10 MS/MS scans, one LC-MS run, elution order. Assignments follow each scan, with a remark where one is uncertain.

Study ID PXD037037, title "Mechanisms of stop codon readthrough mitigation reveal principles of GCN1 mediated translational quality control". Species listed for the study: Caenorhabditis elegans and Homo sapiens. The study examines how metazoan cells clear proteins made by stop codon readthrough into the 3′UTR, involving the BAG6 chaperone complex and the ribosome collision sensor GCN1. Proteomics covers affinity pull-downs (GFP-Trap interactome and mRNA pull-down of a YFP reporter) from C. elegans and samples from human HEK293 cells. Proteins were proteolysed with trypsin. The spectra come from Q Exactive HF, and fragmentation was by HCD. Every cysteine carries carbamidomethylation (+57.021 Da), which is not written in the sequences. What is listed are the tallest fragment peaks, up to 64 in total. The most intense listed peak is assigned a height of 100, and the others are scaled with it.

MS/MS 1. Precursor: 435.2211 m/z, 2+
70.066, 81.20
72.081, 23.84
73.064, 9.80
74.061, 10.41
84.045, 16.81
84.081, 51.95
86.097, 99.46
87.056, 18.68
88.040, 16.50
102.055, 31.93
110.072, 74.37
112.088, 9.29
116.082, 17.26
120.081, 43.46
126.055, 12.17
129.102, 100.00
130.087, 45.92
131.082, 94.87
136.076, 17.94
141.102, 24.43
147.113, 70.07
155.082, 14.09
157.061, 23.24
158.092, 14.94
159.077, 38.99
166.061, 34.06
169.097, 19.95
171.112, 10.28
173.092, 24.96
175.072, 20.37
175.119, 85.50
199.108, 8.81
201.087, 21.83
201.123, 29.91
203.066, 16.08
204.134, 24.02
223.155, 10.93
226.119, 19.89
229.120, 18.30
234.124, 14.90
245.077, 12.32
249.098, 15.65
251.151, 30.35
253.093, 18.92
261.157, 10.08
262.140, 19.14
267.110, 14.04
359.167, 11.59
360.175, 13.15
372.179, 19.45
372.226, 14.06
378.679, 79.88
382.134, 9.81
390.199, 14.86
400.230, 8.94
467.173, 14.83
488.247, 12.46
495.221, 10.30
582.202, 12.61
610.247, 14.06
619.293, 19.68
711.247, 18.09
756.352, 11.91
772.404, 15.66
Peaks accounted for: 147.113 (y1 +K), 262.140 (y2 +D), 619.293 (y5 +DEL), 756.352 (y6 +H), 378.679 (y6^2), 251.151 (b2 +IH), 495.221 (b4 +DE), 129.102 (y1-H2O), 130.087 (y1-NH3), 223.155 (a2), 382.134 (internal-HDE), 84.045 (Imm-E-H2O), 84.081 (Imm-K-NH3), 86.097 (Imm-L/I), 88.040 (Imm-D), 102.055 (Imm-E), 110.072 (Imm-H)
ID: IHDELDK - fair, 75%

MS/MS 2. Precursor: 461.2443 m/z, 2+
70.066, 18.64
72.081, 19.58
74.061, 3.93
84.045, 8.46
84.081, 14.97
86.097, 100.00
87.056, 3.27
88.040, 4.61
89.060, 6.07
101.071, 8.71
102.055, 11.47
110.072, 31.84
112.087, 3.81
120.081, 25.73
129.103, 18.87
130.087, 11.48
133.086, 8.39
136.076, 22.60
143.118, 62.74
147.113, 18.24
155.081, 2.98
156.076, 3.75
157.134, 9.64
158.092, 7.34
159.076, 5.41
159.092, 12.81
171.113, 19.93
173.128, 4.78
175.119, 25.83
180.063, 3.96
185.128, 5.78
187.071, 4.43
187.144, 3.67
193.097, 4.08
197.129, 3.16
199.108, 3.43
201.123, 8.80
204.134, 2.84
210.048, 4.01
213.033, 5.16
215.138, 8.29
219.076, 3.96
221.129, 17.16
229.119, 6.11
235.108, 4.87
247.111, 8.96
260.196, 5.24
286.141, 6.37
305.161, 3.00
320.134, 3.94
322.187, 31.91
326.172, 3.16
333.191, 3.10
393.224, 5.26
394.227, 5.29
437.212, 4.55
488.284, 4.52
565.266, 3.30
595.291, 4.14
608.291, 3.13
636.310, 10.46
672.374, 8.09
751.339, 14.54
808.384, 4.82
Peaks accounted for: 175.119 (y1 +R), 322.187 (y2 +F), 393.224 (y3 +A), 201.123 (b2 +LS), 158.092 (y1-NH3), 305.161 (y2-NH3), 173.128 (a2), 72.081 (Imm-V), 86.097 (Imm-L/I), 87.056 (Imm-N), 88.040 (Imm-D), 112.087 (Imm-R-NH3), 120.081 (Imm-F)
ID: LSVDNAFR - tentative, 60%
Likely co-fragmented peptide: GLDAQDFR/2 at m/z 461.23, with 171.113 (b2), 286.141 (b3), 437.212 (y3), 636.310 (y5), 751.339 (y6)

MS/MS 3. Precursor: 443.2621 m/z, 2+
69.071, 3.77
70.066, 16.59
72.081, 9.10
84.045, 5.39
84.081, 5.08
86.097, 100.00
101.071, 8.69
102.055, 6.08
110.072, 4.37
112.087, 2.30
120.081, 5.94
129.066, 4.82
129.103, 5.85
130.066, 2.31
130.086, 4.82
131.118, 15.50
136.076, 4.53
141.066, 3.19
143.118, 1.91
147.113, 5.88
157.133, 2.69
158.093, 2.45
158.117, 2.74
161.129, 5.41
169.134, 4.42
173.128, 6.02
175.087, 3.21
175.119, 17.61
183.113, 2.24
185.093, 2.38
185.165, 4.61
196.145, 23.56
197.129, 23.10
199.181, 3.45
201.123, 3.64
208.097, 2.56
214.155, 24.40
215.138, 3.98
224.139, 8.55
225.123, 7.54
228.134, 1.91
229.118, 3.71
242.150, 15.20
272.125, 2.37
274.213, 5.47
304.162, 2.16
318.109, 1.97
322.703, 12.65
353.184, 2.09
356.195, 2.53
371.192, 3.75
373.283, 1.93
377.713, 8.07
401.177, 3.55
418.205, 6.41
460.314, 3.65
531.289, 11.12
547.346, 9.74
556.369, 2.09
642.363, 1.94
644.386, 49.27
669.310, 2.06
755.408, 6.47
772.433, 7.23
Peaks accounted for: 175.119 (y1 +R), 304.162 (y2 +E), 418.205 (y3 +N), 531.289 (y4 +L), 772.433 (y6 +QL), 242.150 (b2 +IQ), 158.093 (y1-NH3), 401.177 (y3-NH3), 755.408 (y6-NH3), 377.713 (y6-H2O^2), 224.139 (b2-H2O), 225.123 (b2-NH3), 214.155 (a2), 228.134 (internal-LN), 84.045 (Imm-E-H2O), 86.097 (Imm-L/I), 101.071 (Imm-Q), 102.055 (Imm-E), 112.087 (Imm-R-NH3)
ID: IQLLNER - good, 95%
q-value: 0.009

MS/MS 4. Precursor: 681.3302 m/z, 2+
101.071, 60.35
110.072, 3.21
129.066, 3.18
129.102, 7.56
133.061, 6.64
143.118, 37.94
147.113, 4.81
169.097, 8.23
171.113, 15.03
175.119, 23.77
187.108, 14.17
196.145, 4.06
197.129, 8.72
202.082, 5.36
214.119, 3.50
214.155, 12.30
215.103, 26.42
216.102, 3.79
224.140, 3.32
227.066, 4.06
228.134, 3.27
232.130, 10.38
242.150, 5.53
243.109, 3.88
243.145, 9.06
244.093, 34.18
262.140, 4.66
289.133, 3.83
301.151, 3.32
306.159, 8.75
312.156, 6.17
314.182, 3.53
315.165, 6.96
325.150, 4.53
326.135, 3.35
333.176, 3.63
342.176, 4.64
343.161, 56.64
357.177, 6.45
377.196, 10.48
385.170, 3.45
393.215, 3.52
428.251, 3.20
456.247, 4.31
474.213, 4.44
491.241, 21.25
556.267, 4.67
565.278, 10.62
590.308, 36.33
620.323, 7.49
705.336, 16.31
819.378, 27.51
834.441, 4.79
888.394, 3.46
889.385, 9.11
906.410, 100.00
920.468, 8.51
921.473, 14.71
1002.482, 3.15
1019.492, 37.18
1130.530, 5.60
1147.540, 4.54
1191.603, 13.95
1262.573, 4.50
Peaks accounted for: none made
ID: none found

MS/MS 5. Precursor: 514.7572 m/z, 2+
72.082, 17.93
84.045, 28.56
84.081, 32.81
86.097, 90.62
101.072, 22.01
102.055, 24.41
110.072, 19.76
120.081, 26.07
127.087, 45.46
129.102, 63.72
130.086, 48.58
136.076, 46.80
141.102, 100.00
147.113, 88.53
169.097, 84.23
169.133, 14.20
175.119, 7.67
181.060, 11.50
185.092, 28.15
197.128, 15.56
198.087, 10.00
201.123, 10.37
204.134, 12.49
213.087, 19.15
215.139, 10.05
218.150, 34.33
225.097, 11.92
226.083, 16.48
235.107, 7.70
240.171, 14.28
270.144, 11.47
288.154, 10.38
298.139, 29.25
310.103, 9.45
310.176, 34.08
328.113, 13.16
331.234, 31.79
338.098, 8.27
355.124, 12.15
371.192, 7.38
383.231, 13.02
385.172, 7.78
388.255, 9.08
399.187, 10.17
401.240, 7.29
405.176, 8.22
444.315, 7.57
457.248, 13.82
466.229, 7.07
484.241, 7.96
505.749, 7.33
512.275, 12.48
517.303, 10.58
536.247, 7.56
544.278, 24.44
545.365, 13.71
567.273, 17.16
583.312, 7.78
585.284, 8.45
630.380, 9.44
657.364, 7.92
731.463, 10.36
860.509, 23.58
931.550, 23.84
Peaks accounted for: 147.113 (y1 +K), 310.176 (y2 +Y), 457.248 (y3 +F), 544.278 (y4 +S), 657.364 (y5 +L), 129.102 (y1-H2O), 130.086 (y1-NH3), 225.097 (b2-H2O), 226.083 (b2-NH3), 355.124 (b3-NH3), 101.072 (a1), 505.749 (precursor-H2O^2), 84.045 (Imm-E-H2O), 84.081 (Imm-K-NH3), 86.097 (Imm-L/I), 102.055 (Imm-E), 120.081 (Imm-F), 136.076 (Imm-Y)
ID: QNELSFYK - good, 90%
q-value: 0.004

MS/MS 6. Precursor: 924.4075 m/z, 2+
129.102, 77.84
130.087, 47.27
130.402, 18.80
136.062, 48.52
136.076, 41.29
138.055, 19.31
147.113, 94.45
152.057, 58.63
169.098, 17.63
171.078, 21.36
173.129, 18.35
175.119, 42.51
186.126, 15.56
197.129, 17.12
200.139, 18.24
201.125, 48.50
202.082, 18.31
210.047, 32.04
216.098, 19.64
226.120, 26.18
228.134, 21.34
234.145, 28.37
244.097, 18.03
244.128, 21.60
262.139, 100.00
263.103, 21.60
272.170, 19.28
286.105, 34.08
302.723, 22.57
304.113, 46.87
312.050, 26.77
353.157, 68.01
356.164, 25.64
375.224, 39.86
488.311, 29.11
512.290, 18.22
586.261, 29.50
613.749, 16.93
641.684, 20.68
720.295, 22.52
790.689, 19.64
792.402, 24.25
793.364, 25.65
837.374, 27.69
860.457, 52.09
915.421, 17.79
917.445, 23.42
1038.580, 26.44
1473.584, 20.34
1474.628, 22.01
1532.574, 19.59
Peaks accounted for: none made
ID: not identified

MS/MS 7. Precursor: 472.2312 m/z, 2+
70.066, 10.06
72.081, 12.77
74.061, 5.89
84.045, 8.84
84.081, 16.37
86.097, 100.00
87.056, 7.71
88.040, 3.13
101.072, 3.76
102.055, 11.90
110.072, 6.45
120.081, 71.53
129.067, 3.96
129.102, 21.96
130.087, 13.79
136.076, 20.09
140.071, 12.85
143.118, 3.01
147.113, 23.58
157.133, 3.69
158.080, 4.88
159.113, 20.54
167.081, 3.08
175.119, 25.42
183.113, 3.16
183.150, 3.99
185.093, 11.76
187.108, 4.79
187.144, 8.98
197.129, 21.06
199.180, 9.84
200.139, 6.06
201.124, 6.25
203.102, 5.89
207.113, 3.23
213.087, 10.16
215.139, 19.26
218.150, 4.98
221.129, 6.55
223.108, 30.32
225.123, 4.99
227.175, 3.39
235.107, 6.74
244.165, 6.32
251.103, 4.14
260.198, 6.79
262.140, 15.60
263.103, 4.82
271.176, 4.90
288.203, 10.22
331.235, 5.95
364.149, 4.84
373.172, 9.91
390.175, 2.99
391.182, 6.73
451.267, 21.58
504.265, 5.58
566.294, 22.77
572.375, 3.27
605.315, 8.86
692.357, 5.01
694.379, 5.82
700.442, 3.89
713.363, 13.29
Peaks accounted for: 175.119 (y1 +R), 288.203 (y2 +L), 451.267 (y3 +Y), 566.294 (y4 +D), 713.363 (y5 +F), 271.176 (y2-NH3), 213.087 (b2-H2O), 102.055 (a1), 203.102 (a2), 235.107 (internal-FD-CO), 263.103 (internal-FD), 364.149 (internal-TFD), 74.061 (Imm-T), 84.045 (Imm-E-H2O), 86.097 (Imm-L/I), 88.040 (Imm-D), 120.081 (Imm-F), 136.076 (Imm-Y)
ID: ETFDYLR - good, 90%
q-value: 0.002

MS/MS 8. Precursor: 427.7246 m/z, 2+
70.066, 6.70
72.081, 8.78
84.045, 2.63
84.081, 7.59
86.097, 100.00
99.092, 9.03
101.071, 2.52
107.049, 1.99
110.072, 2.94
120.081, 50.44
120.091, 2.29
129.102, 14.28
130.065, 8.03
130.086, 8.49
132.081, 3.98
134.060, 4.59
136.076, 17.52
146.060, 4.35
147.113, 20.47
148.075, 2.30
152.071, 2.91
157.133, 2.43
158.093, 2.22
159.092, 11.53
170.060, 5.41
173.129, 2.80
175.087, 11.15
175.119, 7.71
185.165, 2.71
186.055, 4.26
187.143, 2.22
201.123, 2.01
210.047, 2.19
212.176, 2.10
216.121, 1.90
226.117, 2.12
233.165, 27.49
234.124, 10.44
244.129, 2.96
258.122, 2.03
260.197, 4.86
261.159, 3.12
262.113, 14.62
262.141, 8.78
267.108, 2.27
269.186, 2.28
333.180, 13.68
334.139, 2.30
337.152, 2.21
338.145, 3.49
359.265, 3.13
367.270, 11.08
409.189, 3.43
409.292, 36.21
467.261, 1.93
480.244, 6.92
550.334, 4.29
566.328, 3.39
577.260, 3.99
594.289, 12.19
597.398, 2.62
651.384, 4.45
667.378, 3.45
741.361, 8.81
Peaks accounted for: 147.113 (y1 +K), 262.141 (y2 +D), 333.180 (y3 +A), 480.244 (y4 +F), 594.289 (y5 +N), 741.361 (y6 +F), 261.159 (b2 +LF), 129.102 (y1-H2O), 130.086 (y1-NH3), 244.129 (y2-H2O), 577.260 (y5-NH3), 233.165 (a2), 334.139 (internal-FAD), 409.189 (internal-FNF), 84.081 (Imm-K-NH3), 86.097 (Imm-L/I), 120.081 (Imm-F)
ID: LFNFADK - good, 95%
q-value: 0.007

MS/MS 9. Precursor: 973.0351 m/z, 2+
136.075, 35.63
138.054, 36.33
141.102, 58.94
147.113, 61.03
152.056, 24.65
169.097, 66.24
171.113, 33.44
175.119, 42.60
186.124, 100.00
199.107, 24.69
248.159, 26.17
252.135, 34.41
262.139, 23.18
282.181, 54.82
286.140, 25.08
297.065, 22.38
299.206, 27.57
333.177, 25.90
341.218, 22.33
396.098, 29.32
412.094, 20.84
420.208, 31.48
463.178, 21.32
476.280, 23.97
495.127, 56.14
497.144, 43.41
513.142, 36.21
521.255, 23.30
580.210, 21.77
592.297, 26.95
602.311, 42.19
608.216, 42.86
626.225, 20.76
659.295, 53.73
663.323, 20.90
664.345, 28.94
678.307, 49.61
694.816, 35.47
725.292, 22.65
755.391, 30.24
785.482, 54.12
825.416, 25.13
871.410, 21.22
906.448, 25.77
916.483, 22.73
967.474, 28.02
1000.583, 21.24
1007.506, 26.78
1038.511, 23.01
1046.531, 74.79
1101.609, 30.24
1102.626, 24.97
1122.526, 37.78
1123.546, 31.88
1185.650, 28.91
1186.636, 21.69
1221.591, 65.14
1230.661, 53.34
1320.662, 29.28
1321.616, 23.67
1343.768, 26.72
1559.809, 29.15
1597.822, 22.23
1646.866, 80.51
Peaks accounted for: none made
ID: no reliable match

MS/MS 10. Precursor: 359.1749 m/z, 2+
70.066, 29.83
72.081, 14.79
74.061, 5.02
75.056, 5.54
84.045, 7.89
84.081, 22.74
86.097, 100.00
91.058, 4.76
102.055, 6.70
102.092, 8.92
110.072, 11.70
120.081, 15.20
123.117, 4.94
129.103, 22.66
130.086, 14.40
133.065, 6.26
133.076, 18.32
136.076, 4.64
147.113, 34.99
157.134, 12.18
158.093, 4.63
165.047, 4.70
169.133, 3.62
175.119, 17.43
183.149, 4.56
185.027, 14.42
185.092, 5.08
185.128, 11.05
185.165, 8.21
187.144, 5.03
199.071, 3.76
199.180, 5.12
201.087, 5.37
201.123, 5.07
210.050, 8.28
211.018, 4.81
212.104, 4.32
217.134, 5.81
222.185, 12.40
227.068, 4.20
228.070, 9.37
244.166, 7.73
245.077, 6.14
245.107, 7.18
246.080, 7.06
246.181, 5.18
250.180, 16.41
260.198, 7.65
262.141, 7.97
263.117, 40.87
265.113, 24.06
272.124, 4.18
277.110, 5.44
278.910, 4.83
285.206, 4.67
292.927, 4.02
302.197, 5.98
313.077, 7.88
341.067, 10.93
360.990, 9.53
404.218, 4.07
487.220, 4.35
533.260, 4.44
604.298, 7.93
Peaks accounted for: 147.113 (y1 +K), 404.218 (y4 +AGE), 533.260 (y5 +E), 185.092 (b2 +SP), 129.103 (y1-H2O), 130.086 (y1-NH3), 70.066 (Imm-P), 84.045 (Imm-E-H2O), 84.081 (Imm-K-NH3), 102.055 (Imm-E)
ID: SPEAGEK - speculative, 35%